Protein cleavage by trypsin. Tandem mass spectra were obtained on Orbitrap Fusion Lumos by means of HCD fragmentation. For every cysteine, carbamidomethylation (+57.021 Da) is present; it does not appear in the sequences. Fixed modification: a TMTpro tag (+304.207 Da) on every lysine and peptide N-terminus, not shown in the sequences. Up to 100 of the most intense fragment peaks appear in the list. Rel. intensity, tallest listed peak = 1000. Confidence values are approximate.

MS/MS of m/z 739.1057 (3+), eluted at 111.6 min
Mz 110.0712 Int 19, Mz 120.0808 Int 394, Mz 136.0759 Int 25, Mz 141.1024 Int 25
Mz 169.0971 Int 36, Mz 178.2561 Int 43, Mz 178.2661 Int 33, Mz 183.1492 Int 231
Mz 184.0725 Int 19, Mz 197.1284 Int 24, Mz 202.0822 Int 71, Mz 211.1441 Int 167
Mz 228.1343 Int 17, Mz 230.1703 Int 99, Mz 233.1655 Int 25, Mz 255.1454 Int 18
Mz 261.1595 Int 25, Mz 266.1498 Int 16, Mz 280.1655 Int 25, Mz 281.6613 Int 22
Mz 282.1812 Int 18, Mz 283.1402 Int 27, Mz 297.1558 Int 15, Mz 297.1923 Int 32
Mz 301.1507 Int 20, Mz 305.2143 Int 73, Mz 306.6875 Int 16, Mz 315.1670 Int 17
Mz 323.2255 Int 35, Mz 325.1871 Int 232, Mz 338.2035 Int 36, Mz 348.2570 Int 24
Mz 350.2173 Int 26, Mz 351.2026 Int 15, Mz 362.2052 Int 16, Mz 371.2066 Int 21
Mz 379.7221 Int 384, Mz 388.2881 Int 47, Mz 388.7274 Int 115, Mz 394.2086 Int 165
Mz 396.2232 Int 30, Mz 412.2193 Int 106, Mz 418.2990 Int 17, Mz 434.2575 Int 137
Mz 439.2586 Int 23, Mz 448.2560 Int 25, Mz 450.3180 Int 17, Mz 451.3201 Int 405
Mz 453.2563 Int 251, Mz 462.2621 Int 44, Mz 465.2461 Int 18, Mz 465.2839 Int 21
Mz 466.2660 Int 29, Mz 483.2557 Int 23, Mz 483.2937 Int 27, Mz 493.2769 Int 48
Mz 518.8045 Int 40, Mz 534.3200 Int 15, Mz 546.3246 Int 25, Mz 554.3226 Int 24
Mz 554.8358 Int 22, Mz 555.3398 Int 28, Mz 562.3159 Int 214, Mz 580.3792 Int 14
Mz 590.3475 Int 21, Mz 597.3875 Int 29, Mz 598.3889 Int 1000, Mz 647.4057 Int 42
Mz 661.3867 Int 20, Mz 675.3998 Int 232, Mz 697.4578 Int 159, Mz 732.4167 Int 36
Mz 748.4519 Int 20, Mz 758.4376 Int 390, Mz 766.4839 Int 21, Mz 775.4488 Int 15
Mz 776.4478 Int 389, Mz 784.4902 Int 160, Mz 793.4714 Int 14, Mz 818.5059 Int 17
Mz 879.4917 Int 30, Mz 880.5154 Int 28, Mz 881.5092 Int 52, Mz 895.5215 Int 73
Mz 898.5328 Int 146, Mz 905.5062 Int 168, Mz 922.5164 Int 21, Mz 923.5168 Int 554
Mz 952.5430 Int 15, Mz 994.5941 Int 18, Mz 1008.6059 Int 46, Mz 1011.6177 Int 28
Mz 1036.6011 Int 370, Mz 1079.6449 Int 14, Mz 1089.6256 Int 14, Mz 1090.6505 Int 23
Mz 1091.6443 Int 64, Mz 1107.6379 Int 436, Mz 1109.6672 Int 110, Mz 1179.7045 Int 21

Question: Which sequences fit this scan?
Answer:
1. EQLTFLAPLNSVFK, 0.99

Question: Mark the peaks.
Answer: 598.3889 is y2; 923.5168 is b5; 1107.6379 is b7; 451.3201 is y1; 120.0808 is immonium F; 758.4376 is b4-H2O; 776.4478 is b4; 1036.6011 is b6; 325.1871 is int(PLN); 675.3998 is b3; 183.1492 is int(PL-CO); 562.3159 is b2; 905.5062 is b5-H2O; 211.1441 is int(PL); 784.4902 is y4; 697.4578 is y3; 898.5328 is y5; 434.2575 is b1; 412.2193 is int(PLNS); 305.2143 is tag ion; 895.5215 is a5; 202.0822 is int(NS); 1091.6443 is y7-NH3; 881.5092 is y5-NH3; 1008.6059 is a6; 647.4057 is a3; 169.0971 is int(AP); 396.2232 is int(APLN); 555.3398 is y7 2+ 13C; 1011.6177 is y6; 880.5154 is y5-H2O; 283.1402 is int(NSV-H2O); 261.1595 is int(FL); 141.1024 is int(AP-CO); 233.1655 is int(FL-CO); 546.3246 is y7-NH3 2+; 1090.6505 is y7-H2O; 554.8358 is y7 2+; 1179.7045 is y8; 766.4839 is y4-H2O; 748.4519 is a4; 301.1507 is int(NSV); 184.0725 is int(NS-H2O); 994.5941 is y6-NH3; 282.1812 is int(LAP); 228.1343 is int(LN); 315.1670 is int(LNS); 362.2052 is int(LTF); 297.1558 is int(LNS-H2O); 534.3200 is a2; 580.3792 is y2-H2O; 1089.6256 is b7-H2O; 1079.6449 is a7

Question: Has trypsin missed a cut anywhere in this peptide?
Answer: None present.

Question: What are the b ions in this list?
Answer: b1, b2, b3, b4, b5, b6 and b7.